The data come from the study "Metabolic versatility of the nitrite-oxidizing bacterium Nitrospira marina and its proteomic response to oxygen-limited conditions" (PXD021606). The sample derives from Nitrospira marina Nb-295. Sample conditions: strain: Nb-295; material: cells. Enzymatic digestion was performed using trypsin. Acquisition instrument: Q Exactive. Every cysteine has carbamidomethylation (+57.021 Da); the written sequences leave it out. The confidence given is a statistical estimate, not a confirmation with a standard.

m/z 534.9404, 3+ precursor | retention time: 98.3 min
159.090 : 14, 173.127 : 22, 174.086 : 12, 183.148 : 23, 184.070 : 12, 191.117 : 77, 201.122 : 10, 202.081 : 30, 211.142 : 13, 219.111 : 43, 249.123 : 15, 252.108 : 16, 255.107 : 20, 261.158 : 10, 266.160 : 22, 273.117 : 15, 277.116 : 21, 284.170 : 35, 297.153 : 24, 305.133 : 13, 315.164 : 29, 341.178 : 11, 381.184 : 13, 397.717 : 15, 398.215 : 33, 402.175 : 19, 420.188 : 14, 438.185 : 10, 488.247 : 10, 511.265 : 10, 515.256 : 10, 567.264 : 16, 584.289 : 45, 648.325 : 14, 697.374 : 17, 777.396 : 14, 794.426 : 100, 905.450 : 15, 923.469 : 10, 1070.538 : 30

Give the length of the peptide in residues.
Residue count: 13.

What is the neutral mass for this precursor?
Taking the proton mass 1.00728 off the m/z and then multiplying by 3 gives 1601.799 Da.

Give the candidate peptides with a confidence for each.
FANSIFEPIWNHK [99%]

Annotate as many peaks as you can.
284.170 (y2), 398.215 (y3), 584.289 (y4), 697.374 (y5), 794.426 (y6), 397.717 (y6(2+)), 923.469 (y7), 1070.538 (y8), 219.111 (b2), 420.188 (b4), 266.160 (y2-H2O), 381.184 (y3-NH3), 567.264 (y4-NH3), 777.396 (y6-NH3), 905.450 (y7-H2O), 402.175 (b4-H2O), 515.256 (b5-H2O), 191.117 (a2), 173.127 (internal-SI-CO), 174.086 (internal-NS-CO), 183.148 (internal-PI-CO), 184.070 (internal-NS-H2O), 201.122 (internal-SI), 202.081 (internal-NS), 211.142 (internal-PI), 249.123 (internal-FE-CO), 252.108 (internal-NH), 255.107 (internal-ANS-H2O), 261.158 (internal-IF), 273.117 (internal-ANS), 277.116 (internal-FE), 297.153 (internal-NSI-H2O), 315.164 (internal-NSI), 438.185 (internal-WNH), 511.265 (internal-PIWN), 648.325 (internal-PIWNH), 159.090 (imm(W))

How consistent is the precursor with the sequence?
The calculated m/z comes out at 534.9403, for an error of +0.2 ppm.

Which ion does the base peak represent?
m/z 794.426 corresponds to y6, i.e. the last 6 residues (PIWNHK), charge 1+.

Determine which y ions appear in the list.
y2, y3, y4, y5, y6, y7 and y8.